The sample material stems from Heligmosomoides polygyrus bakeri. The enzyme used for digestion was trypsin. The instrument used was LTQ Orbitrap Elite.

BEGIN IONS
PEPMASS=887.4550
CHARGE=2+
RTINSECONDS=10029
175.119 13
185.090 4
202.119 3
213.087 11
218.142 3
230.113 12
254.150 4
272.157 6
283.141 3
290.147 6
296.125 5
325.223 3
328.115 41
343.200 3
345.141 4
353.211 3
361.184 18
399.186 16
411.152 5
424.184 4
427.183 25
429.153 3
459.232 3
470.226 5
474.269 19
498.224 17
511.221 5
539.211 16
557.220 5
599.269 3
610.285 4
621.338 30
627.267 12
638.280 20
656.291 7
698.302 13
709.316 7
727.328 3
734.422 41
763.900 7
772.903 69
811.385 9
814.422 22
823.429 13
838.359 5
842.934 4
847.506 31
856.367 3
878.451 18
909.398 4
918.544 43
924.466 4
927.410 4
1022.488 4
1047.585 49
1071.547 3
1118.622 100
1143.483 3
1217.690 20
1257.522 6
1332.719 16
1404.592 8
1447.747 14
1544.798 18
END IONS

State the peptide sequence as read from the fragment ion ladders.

From precursor m/z 887.4550 and charge 2+, the neutral mass comes to 1772.895 Da.

y ions in order from the C-terminus, measured from water plus a proton (19.018):
y1 175.119: +156.101 = R
y2 290.147: +115.028 = D
y3 361.184: +71.037 = A
y4 474.269: +113.085 = L/I
y5 621.338: +147.069 = F
y6 734.422: +113.084 = L/I
y7 847.506: +113.084 = L/I
y8 918.544: +71.038 = A
y9 1047.585: +129.041 = E
y10 1118.622: +71.037 = A
y11 1217.690: +99.068 = V
y12 1332.719: +115.029 = D
y13 1447.747: +115.028 = D
y14 1544.798: +97.051 = P
Mass difference, last y ion to MH+: 229.10 = maybe Q + T; order not shown

From the N-terminus, the b series, with one proton (1.007) as its origin:
b? 230.113: +229.106 = maybe Q + T; order not shown
b? 557.220: +327.107 = a stretch that the mass alone does not identify
b? 656.291: +99.071 = V
b? 727.328: +71.037 = A
b? 856.367: +129.039 = E
b? 927.410: +71.043 = A

Putting the steps together: <gap 229.106>PDDVAEALLFLADR. This is not a full sequence. Each L may be isoleucine.

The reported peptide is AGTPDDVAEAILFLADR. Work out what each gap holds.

229.106: AGT, 229.106 by calculation
Total: 1772.894 Da calculated, 1772.895 Da from the precursor.

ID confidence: 99%
Fragment assignments: 1118.62 -> y10, 772.90 -> y14^2, 1047.59 -> y9, 918.54 -> y8, 734.42 -> y6, 328.12 -> internal PDD, 847.51 -> y7, 621.34 -> y5, 427.18 -> internal PDDV, 814.42 -> y15-H2O^2, 1217.69 -> y11, 638.28 -> b7-H2O, 474.27 -> y4, 361.18 -> y3, 878.45 -> prec-H2O^2, 1544.80 -> y14, 498.22 -> internal PDDVA, 539.21 -> b6-H2O, 1332.72 -> y12, 1447.75 -> y13, 823.43 -> y15^2, 175.12 -> y1, 230.11 -> b3, 627.27 -> internal PDDVAE, 213.09 -> internal PD, 656.29 -> b7, 709.32 -> b8-H2O, 763.90 -> y14-H2O^2, 290.15 -> y2, 838.36 -> b9-H2O, 557.22 -> b6, 909.40 -> b10-H2O, 424.18 -> b5-H2O, 927.41 -> b10, 1022.49 -> b11-H2O, 842.93 -> y16-H2O^2, 727.33 -> b8, 202.12 -> a3, 856.37 -> b9